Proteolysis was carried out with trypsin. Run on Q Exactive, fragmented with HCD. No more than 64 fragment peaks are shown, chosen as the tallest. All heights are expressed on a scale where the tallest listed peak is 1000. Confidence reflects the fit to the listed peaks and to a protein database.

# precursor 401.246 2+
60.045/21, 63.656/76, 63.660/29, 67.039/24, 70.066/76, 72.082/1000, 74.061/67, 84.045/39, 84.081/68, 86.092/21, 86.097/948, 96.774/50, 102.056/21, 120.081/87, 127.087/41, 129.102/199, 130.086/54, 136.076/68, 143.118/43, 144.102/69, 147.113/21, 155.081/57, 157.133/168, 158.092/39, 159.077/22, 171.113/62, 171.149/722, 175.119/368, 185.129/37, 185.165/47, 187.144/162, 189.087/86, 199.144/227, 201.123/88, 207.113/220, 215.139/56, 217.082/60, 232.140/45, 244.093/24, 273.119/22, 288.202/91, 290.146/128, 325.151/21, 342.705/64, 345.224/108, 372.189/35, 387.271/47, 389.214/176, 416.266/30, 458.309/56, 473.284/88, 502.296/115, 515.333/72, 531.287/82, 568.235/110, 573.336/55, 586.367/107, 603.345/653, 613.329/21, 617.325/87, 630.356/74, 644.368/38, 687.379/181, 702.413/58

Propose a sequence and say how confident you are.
{"VVTIVDR": "99%"}

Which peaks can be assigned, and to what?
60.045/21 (?), 63.656/76 (?), 63.660/29 (?), 67.039/24 (?), 70.066/76 (?), 72.082/1000 (imm(V)), 74.061/67 (imm(T)), 84.045/39 (?), 84.081/68 (?), 86.092/21 (?), 86.097/948 (imm(L/I)), 96.774/50 (?), 102.056/21 (?), 120.081/87 (?), 127.087/41 (?), 129.102/199 (?), 130.086/54 (?), 136.076/68 (?), 143.118/43 (?), 144.102/69 (?), 147.113/21 (?), 155.081/57 (?), 157.133/168 (?), 158.092/39 (y1-17), 159.077/22 (?), 171.113/62 (?), 171.149/722 (a2), 175.119/368 (y1), 185.129/37 (?), 185.165/47 (?), 187.144/162 (int TI-28), 189.087/86 (?), 199.144/227 (b2), 201.123/88 (int VT), 207.113/220 (?), 215.139/56 (int TI), 217.082/60 (?), 232.140/45 (?), 244.093/24 (?), 273.119/22 (y2-17), 288.202/91 (?), 290.146/128 (y2), 325.151/21 (?), 342.705/64 (y6-18^2), 345.224/108 (?), 372.189/35 (y3-17), 387.271/47 (?), 389.214/176 (y3), 416.266/30 (?), 458.309/56 (?), 473.284/88 (?), 502.296/115 (y4), 515.333/72 (?), 531.287/82 (?), 568.235/110 (?), 573.336/55 (?), 586.367/107 (?), 603.345/653 (y5), 613.329/21 (?), 617.325/87 (?), 630.356/74 (?), 644.368/38 (?), 687.379/181 (?), 702.413/58 (y6)

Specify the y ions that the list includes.
y1, y2, y3, y4, y5 and y6.

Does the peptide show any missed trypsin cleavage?
No missed cleavages.

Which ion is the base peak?
The peak at m/z 72.082 is imm(V): the immonium ion of valine.

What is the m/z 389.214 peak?
The peak at m/z 389.214 is y3: the last 3 residues (VDR), charge 1+.